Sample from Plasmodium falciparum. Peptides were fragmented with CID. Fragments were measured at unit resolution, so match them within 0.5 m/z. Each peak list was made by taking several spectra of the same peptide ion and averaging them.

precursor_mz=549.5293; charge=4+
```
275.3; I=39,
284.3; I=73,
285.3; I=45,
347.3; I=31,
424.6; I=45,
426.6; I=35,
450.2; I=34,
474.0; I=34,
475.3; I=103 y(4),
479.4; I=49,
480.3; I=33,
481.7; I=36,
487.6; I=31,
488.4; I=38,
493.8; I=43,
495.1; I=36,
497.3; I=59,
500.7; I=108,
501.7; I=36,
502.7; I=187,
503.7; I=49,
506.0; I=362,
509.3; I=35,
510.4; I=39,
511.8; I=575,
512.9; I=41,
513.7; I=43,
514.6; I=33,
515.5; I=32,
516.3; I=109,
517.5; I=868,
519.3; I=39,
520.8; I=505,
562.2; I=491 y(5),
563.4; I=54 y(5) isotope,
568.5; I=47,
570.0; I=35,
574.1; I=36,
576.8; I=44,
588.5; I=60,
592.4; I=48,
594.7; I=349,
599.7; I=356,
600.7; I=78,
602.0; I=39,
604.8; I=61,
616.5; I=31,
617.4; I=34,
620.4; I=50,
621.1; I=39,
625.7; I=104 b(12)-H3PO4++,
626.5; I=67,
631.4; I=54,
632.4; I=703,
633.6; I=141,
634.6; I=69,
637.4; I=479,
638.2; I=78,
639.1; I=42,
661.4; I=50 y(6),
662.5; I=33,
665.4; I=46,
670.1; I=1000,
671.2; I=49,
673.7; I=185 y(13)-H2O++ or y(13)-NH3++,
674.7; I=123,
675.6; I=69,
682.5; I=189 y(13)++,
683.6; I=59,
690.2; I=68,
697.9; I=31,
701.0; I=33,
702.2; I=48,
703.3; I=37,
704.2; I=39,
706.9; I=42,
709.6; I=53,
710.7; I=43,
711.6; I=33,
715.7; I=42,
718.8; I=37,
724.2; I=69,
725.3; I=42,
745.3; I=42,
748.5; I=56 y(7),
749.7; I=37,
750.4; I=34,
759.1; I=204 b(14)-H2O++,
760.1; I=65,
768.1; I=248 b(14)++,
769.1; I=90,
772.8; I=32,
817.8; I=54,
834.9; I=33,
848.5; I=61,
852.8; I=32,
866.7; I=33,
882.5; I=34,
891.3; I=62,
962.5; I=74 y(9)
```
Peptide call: S(+79.97)TIILSHSGKEDVSVSAEKK
Confidence in the match: 50%
Close rivals: ST(+79.97)IILSHSGKEDVSVSAEKK, 25%; STIILS(+79.97)HSGKEDVSVSAEKK, 20%
Same sequence; the site is what is uncertain.